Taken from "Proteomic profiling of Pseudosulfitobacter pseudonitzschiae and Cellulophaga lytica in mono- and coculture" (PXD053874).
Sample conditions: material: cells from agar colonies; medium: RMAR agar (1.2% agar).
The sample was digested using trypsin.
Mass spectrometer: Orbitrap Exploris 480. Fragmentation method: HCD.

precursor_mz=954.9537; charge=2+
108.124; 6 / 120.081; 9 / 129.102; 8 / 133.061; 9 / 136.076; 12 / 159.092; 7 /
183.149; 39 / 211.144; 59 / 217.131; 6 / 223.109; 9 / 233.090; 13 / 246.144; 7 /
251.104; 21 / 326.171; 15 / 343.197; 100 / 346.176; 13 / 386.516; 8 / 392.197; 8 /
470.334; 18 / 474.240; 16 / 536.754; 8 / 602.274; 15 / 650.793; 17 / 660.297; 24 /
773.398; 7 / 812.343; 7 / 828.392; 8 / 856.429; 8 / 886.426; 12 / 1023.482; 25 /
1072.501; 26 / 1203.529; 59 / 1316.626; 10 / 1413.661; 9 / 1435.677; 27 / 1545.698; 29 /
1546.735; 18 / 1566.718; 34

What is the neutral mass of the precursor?
In daltons, 1907.893, from (m/z − 1.00728) × 2.

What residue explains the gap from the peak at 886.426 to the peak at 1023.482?
The residue matching the gap of 137.056 is histidine (H), residue mass 137.059.

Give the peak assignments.
120.081 -> imm(F); 133.061 -> y1; 136.076 -> imm(Y); 183.149 -> int(IP-CO); 211.144 -> int(IP); 223.109 -> a2; 233.090 -> b2-H2O; 246.144 -> y2; 251.104 -> b2; 326.171 -> y3-NH3; 343.197 -> y3; 346.176 -> b3-H2O; 392.197 -> int(PFF); 474.240 -> y4; 660.297 -> int(PFFMH); 886.426 -> b7; 1023.482 -> b8; 1435.677 -> b12; 1566.718 -> b13

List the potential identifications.
YSIPFFMHPVSEMPLN
Probability: 99%

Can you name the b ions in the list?
b2, b7, b8, b12 and b13.

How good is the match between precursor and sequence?
m/z calculated: 954.9548. Resulting error: -1.1 ppm.